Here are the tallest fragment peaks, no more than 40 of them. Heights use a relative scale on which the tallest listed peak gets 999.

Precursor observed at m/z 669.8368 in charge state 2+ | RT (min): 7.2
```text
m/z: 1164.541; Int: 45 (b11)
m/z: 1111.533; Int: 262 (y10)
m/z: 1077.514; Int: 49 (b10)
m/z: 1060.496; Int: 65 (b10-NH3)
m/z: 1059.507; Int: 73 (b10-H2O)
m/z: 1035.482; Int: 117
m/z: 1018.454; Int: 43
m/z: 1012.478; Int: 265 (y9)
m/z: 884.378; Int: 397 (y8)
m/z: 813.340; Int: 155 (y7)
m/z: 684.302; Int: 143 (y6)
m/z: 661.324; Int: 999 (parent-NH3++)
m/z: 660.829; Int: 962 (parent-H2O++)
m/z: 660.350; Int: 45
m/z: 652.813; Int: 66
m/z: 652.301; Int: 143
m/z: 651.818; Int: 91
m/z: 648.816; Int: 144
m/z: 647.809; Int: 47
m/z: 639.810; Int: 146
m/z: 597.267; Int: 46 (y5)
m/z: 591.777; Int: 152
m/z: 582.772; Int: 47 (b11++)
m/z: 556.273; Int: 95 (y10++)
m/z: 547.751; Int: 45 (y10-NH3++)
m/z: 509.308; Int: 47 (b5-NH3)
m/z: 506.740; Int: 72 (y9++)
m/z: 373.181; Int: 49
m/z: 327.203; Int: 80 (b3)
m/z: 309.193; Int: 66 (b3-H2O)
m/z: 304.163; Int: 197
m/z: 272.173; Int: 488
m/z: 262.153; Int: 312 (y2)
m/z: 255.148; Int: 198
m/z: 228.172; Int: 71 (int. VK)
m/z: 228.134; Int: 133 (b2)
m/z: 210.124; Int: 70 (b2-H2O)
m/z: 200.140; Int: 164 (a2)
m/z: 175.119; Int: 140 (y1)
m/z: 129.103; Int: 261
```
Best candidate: QVVKAESGYDSR
Chance of being right: 99%
Modified residues: none
Elemental formula: C56H91N17O21
Error: +1.1 ppm
Cleavages seen: 8 of 11
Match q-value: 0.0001
Protein: Lytic transglycosylase catalytic (DEACI_0242, A0A8S0X709)
Protein's organism: Acididesulfobacillus acetoxydans
Measured neutral mass: 1337.659 Da
Order taken from the database: Q1-V2, G8-D10

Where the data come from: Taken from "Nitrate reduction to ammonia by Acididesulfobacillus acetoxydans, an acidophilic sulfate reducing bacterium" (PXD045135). Sample from Acididesulfobacillus acetoxydans. Sample details: strain: DSM 29876; material: cells; medium: anoxic basal medium with glycerol and yeast extract; time: mid-exponential phase; treatment: sulfate as electron acceptor (20 mM sulfate). Proteins were digested with trypsin. Fragmentation was carried out by HCD, with Orbitrap Exploris 480 as the instrument.